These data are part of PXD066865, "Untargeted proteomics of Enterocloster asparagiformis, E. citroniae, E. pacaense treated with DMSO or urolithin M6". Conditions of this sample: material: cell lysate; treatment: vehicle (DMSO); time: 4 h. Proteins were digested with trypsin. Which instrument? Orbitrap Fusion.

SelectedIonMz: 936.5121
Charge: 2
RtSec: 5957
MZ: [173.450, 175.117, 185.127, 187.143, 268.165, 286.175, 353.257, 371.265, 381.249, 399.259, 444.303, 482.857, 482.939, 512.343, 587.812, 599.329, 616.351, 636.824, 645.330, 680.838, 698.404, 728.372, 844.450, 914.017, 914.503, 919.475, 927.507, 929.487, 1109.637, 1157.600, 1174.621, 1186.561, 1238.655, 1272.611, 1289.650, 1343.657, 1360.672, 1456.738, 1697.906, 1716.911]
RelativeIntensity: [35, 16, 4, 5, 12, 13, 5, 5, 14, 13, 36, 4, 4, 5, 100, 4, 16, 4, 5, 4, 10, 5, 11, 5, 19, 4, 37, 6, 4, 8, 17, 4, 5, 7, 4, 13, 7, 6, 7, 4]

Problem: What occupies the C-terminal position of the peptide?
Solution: Arginine (R)

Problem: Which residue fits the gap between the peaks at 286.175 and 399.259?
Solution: The gap amounts to 113.084; the matching residue is leucine or isoleucine (L/I) at residue mass 113.084.

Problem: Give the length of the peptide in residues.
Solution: 17 amino acid residues.

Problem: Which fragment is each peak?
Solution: 175.117 = y1 +R, 444.303 = y3 +LR, 616.351 = y5 +GD, 844.450 = y7 +VE, 1174.621 = y10 +TQT, 587.812 = y10^2, 1289.650 = y11 +D, 645.330 = y11^2, 1360.672 = y12 +A, 680.838 = y12^2, 185.127 = b2 +LA, 286.175 = b3 +T, 399.259 = b4 +I, 512.343 = b5 +I, 698.404 = b7 +AD, 927.507 = b9 +TQ, 1697.906 = b16, 599.329 = y5-NH3, 728.372 = y6-NH3, 1157.600 = y10-NH3, 1272.611 = y11-NH3, 1343.657 = y12-NH3, 1456.738 = y13-NH3, 268.165 = b3-H2O, 381.249 = b4-H2O, 1109.637 = b11-H2O, 1238.655 = b12-H2O, 371.265 = a4

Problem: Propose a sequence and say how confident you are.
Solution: LATIIADTQTVEGDLRR - 0.99

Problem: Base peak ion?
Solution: The ion observed at m/z 587.812 is y10^2. It represents the last 10 residues (TQTVEGDLRR), charge 2+.

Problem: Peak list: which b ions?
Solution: b2, b3, b4, b5, b7, b9 and b16.